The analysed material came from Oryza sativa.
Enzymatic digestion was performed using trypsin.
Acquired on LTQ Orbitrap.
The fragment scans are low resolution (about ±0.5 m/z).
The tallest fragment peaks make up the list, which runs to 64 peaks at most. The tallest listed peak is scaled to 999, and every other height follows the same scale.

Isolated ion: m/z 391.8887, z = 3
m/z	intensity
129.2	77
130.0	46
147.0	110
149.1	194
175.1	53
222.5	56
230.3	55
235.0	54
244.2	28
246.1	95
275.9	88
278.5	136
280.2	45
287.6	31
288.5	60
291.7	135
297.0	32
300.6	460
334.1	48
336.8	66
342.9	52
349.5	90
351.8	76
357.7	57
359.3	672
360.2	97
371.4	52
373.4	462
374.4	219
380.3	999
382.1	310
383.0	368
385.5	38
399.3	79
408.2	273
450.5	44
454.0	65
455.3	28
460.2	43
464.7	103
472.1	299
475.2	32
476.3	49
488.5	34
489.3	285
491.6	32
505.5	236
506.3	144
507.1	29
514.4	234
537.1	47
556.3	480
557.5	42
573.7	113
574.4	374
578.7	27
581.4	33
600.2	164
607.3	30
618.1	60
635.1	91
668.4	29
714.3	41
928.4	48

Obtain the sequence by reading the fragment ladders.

The neutral mass calculated from the precursor m/z 391.8887 and charge 3+ is 1172.644 Da.

y ladder (C-terminus first), start = water + proton (19.018):
y1 147.0: +128.0 = K/Q
y2 246.1: +99.1 = V
y3 359.3: +113.2 = L/I
y4 460.2: +100.9 = T
y5 574.4: +114.2 = N
Interval from the last y ion to the full peptide (MH+): 599.3 = a gap, left open

In the b series, reading runs from the N-terminus and begins at a proton (1.007):
b2 244.2: +243.2 = possibly D + K/Q, or E + N, or G + W, or R + S
b4 472.1: +227.9 = possibly D + L/I, or E + V, or M + P, or N + N
b5 600.2: +128.1 = K/Q
b6 714.3: +114.1 = N
b8 928.4: +214.1 = possibly D + V, or L/I + T
Gap from the last b ion to MH+ - H2O: 227.2 = possibly A + R, or K/Q + V, or L/I + N

So far the sequence reads <243.2><227.9>(K/Q)NTLV(K/Q), with masses in place of the unread parts. Read L as L or I.

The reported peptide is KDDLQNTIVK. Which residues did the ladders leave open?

KD accounts for the 243.2 gap (calc. 243.122).
DL accounts for the 227.9 gap (calc. 228.111).
The whole peptide comes to 1172.640 Da, against 1172.644 measured.

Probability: 99%
Peaks accounted for: 147.0 (y1 +K), 246.1 (y2 +V), 359.3 (y3 +I), 460.2 (y4 +T), 574.4 (y5 +N), 287.6 (y5^2), 351.8 (y6^2 +Q), 244.2 (b2 +KD), 472.1 (b4 +DL), 600.2 (b5 +Q), 300.6 (b5^2), 714.3 (b6 +N), 357.7 (b6^2), 928.4 (b8 +TI), 464.7 (b8^2), 291.7 (b5-H2O^2), 505.5 (b9-H2O^2), 408.2 (y7^2 or b7^2), 514.4 (b9^2 or y9-H2O^2), 360.2 (y3 13C)